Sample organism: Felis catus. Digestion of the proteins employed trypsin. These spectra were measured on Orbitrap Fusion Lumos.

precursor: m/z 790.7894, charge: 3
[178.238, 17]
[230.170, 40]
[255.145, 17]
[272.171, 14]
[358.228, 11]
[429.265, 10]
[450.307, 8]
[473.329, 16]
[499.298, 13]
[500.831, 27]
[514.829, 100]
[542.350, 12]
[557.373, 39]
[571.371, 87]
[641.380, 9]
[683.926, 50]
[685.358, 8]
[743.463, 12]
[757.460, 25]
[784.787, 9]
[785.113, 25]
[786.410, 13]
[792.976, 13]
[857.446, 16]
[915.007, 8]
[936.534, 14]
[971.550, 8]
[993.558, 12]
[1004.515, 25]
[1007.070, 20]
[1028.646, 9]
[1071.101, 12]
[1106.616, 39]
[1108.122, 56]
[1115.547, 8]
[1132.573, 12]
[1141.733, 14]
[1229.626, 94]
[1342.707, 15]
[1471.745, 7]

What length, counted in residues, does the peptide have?
17 residues in total.

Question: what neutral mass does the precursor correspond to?
2369.346 Da, where the mass equals 3 times (m/z − 1.00728).

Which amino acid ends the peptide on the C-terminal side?
Arginine (R)

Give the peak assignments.
mz,ion
272.171,y2 +PR
499.298,y4 +NL
685.358,y6 +GE
786.410,y7 +T
857.446,y8 +A
1004.515,y9 +F
1132.573,y10 +Q
1229.626,y11 +P
1342.707,y12 +L
1471.745,y13 +E
915.007,y14 2+ +K(tmt)
971.550,y15 2+ +I
1007.070,y16 2+ +A
358.228,b1 +(tmt)-Q
429.265,b2 +A
542.350,b3 +I
450.307,b4 2+ +K(tmt)
1028.646,b5 +E
514.829,b5 2+
1141.733,b6 +L
571.371,b6 2+
683.926,b8 2+ +PQ
757.460,b9 2+ +F
792.976,b10 2+ +A
936.534,b13 2+ +TGE
993.558,b14 2+ +N
255.145,y2-NH3
1115.547,y10-NH3
784.787,parent-H2O 3+
785.113,parent-NH3 3+
230.170,whole tag

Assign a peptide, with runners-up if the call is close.
(tmt)-QAIK(tmt)ELPQFATGENLPR (0.99)

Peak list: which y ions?
y2, y4, y6, y7, y8, y9, y10, y11, y12, y13, y14, y15 and y16.

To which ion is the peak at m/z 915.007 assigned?
The peak at m/z 915.007 is assigned to y14 2+, which represents the last 14 residues (KELPQFATGENLPR), charge 2+.